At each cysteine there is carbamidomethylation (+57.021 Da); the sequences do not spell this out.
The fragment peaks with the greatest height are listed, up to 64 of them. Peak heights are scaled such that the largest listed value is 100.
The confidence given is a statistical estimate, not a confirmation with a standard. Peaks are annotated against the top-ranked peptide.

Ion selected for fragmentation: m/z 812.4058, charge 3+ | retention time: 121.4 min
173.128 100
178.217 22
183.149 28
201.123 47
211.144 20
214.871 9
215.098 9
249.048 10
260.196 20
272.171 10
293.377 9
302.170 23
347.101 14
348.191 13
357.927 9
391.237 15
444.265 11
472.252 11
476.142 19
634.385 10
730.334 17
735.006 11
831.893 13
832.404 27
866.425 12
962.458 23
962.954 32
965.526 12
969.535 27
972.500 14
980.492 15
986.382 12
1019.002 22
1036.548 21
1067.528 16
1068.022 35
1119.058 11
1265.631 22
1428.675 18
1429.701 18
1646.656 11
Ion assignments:
260.20,y2
391.24,y3
980.49,y8
1265.63,y11
1428.68,y12
831.89,y14^2
962.46,y17^2
1019.00,y18^2
1067.53,y19^2
201.12,b2
302.17,b3
173.13,a2
183.15,internal PL-CO
211.14,internal PL
472.25,internal PLGGF
962.95,y17^2 M+1
1068.02,y19^2 M+1
Top candidate: SITPLGGFPHYGEVNNDFVMLK (90%)
Modified residues: none; Calculated mass: 2434.1991 Da; Mass error: -1.5 ppm; Share of listed intensity explained: 58%; Protein match: Ribosomal protein uL3-like (RPL3L, Q92901); Residues: 313-334; Organism: Homo sapiens; Precursor neutral mass: 2434.196 Da; Order not shown by the fragments: S1-I2, G6-F8, P9-H10, G12-V14, N15-V19, L21-K22

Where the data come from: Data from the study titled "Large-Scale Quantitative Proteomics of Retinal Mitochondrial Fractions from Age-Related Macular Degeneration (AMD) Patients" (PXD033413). The material is from Homo sapiens. Conditions of this sample: material: retinal pigment epithelium, organelle-enriched fraction; clinical group: no AMD (Minnesota Grading System stage 1). Proteins were cut into peptides with trypsin. Run on Orbitrap Fusion Lumos.